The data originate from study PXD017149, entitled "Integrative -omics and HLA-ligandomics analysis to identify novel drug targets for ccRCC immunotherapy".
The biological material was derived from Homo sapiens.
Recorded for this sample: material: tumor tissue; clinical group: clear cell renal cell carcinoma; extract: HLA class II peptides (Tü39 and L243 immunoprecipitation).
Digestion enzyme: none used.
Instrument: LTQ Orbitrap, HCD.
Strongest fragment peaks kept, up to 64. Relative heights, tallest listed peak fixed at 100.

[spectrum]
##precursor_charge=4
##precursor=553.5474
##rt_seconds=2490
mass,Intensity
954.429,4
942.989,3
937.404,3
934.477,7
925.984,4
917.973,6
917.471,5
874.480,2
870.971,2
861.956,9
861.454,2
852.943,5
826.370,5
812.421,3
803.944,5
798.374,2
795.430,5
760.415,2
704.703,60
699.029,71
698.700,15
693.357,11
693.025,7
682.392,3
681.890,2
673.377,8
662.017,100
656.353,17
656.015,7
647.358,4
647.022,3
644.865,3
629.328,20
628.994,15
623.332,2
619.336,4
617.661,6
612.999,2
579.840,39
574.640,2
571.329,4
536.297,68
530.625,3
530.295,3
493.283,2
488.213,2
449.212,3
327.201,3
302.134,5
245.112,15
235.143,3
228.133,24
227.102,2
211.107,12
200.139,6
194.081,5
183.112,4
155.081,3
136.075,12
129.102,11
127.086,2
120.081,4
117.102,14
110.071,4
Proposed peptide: VQVYDYREKRARVVFGPE
Assignment confidence: 99%
Modified residues: none | Molecular formula: C100H155N29O28 | Error: +0.4 ppm | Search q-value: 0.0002
Peaks accounted for: 662.017 y16^3+ | 536.297 y13^3+ | 704.703 y17^3+ | 579.840 y10^2+ | 228.133 b2 | 629.328 y6-H2O | 656.353 b16^3+ | 628.994 y15^3+ | 245.112 y2 | 136.075 imm Y | 211.107 b2-NH3 | 934.477 y15-NH3^2+ | 200.139 a2 | 852.943 y14-NH3^2+ | 302.134 y3 | 795.430 y13-NH3^2+ | 803.944 y13^2+ | 120.081 imm F | 571.329 y10-NH3^2+ | 449.212 int. YRE | 327.201 b3 | 942.989 y15^2+ | 155.081 int. GP | 574.640 y14^3+ | 874.480 y8 | 861.454 y14^2+ | 227.102 y2-H2O | 127.086 int. GP-CO